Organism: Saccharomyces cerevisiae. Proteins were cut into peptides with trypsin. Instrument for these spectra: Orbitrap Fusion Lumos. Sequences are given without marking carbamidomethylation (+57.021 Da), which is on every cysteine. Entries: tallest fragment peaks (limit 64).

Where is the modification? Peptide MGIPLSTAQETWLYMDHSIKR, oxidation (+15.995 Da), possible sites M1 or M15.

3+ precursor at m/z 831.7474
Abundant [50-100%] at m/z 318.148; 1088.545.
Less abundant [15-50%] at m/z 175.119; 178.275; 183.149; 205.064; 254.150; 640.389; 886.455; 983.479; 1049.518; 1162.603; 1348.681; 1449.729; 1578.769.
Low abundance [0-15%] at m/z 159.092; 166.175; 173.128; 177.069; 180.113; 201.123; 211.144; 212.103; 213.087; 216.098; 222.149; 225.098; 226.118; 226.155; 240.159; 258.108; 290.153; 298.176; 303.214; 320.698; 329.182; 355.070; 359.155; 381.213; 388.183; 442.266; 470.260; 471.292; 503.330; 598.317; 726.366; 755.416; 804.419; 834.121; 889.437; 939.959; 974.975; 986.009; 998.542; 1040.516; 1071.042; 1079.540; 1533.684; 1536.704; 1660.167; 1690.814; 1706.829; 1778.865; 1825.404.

M1, not M15, is consistent with b2 at 205.064, b3 at 318.148 and y18(2+) at 1088.545. Site = M1; peptide = M[Oxidation]GIPLSTAQETWLYMDHSIKR.

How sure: very high, 99%
Annotation: 318.148 b3 | 1088.545 y18(2+) | 640.389 y5 | 205.064 b2 | 254.150 b3-CH4SO | 1049.518 y8 | 1348.681 y10 | 1162.603 y9 | 1449.729 y11 | 175.119 y1 | 886.455 y7 | 183.149 int. IP-CO | 1578.769 y12 | 983.479 y16(2+) | 290.153 a3 | 1706.829 y13 | 1079.540 y18-H2O(2+) | 503.330 y4 | 755.416 y6 | 298.176 int. PLS | 177.069 a2 | 211.144 int. IP | 939.959 y15(2+) | 598.317 int. PLSTAQ | 225.098 int. HS | 388.183 int. STAQ | 889.437 y14(2+) | 173.128 int. LS-CO | 470.260 int. PLSTA | 201.123 int. LS | 303.214 y2 | 258.108 int. QE | 159.092 imm W | 320.698 y5(2+) | 359.155 int. QET